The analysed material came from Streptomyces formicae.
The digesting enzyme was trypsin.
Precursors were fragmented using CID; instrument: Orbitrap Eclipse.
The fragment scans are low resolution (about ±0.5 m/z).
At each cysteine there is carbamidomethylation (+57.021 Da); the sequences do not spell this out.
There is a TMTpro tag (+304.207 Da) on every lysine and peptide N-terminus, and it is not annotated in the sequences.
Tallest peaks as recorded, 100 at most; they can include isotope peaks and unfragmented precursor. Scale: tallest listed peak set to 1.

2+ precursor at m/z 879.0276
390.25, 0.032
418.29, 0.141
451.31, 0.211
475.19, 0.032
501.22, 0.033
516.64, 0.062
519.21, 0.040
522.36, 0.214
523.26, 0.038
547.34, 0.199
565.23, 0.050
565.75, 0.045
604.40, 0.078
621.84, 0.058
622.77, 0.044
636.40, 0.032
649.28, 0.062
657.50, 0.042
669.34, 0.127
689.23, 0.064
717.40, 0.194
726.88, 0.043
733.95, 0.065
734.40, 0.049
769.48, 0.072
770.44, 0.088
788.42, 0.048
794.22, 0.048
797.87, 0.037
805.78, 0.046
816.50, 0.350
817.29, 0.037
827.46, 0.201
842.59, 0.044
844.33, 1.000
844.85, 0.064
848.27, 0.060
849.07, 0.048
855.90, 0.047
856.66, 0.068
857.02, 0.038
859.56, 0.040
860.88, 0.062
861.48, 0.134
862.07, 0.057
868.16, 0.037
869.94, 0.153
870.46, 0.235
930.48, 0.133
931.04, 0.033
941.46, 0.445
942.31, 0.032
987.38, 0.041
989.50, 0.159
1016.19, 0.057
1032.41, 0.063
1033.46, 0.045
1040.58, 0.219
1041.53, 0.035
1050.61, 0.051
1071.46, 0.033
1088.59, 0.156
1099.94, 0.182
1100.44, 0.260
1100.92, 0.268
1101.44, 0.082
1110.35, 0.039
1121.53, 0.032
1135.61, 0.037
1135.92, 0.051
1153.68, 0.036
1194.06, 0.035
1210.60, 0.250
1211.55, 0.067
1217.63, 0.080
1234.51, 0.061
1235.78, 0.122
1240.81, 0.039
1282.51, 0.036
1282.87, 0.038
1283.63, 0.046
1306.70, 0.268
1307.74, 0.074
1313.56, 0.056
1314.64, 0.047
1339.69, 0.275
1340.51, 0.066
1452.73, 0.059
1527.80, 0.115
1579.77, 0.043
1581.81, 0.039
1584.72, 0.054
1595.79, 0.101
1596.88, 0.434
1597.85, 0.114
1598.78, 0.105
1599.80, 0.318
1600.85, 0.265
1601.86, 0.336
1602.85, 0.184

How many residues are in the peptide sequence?
It contains 11 residues.

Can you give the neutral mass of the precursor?
1756.041 Da, which is the difference m/z − 1.00728 multiplied by 2.

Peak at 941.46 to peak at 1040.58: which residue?
The peaks are 99.12 apart, matching valine (V) with residue mass 99.07.

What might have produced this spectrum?
LEGLVNGTFAK 99%

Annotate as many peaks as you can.
mz,ion
390.25,a1
418.29,b1
451.31,y1
522.36,y2
523.26,y2 M+1
547.34,b2
604.40,b3
669.34,y3
717.40,b4
770.44,y4
816.50,b5
827.46,y5
869.94,parent-H2O^2
930.48,b6
941.46,y6
942.31,y6 M+1
1040.58,y7
1041.53,y7 M+1
1088.59,b8
1135.61,y8-H2O
1153.68,y8
1210.60,y9
1211.55,y9 M+1
1217.63,b9-H2O
1235.78,b9
1306.70,b10
1307.74,b10 M+1
1339.69,y10
1340.51,y10 M+1

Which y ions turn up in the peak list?
y1, y2, y3, y4, y5, y6, y7, y8, y9 and y10.

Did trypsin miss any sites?
There are none.